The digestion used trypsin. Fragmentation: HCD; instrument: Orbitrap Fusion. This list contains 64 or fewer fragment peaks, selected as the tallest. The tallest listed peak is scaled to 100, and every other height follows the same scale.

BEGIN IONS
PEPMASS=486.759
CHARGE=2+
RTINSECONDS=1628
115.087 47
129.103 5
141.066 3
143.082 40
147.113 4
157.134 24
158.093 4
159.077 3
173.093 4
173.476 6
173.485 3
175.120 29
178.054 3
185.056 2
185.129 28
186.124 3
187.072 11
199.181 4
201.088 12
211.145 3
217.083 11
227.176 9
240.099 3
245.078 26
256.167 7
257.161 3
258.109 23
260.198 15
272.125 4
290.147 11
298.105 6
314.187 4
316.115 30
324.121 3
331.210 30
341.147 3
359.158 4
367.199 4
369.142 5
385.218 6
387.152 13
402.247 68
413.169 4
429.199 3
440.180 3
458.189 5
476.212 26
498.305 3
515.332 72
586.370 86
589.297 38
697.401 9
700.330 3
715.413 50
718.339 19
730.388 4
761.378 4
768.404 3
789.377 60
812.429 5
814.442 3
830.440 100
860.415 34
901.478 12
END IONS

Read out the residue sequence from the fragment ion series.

The precursor m/z of 486.759 at charge 2+ translates to a neutral mass of 971.503 Da.

Beginning at water plus a proton (19.018), read the y ions from the C-terminus:
y1 175.120: +156.102 = R
y 331.210: +156.090 = tentatively R, or G + V, order unknown
y 402.247: +71.037 = A
y 515.332: +113.085 = L/I
y 586.370: +71.038 = A
y 715.413: +129.043 = E
y 830.440: +115.027 = D
y 901.478: +71.038 = A
Gap from the last y ion to MH+: 71.03 = A

b ions, from the N-terminus, starting at a proton (1.007):
b2 143.082: +142.075 = maybe A + A
b3 258.109: +115.027 = D
b4 387.152: +129.043 = E
b5 458.189: +71.037 = A

These steps get as far as AADEALA<gap 156.090>R, leaving the gaps open. Any L could be I.

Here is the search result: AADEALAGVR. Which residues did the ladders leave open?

156.090: GV, 156.090 by calculation
Whole peptide: calculated 971.504 Da, measured 971.503.

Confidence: 99%
Identified fragments:
y1: 175.120
y3: 331.210
y4: 402.247
y5: 515.332
y6: 586.370
y7: 715.413
y8: 830.440
y9: 901.478
b2: 143.082
b3: 258.109
b4: 387.152
b5: 458.189
y1-NH3: 158.093
y2-NH3: 257.161
y3-NH3: 314.187
y4-NH3: 385.218
y5-NH3: 498.305
y7-H2O: 697.401
y8-H2O: 812.429
b3-H2O: 240.099
b4-H2O: 369.142
b5-H2O: 440.180
a2: 115.087
a4: 359.158
internal AD-CO: 159.077
internal EA-CO: 173.093
internal AD: 187.072
internal EA: 201.088
internal DE-CO: 217.083
internal DE: 245.078
internal ADE-H2O: 298.105
internal ADE: 316.115
internal DEAL: 429.199
Probable co-eluting peptide: LAAELGEDR [z=2] - b2 185.129, b3 256.167, y2 290.147, y4 476.212, y5 589.297, y6 718.339, y7 789.377, y8 860.415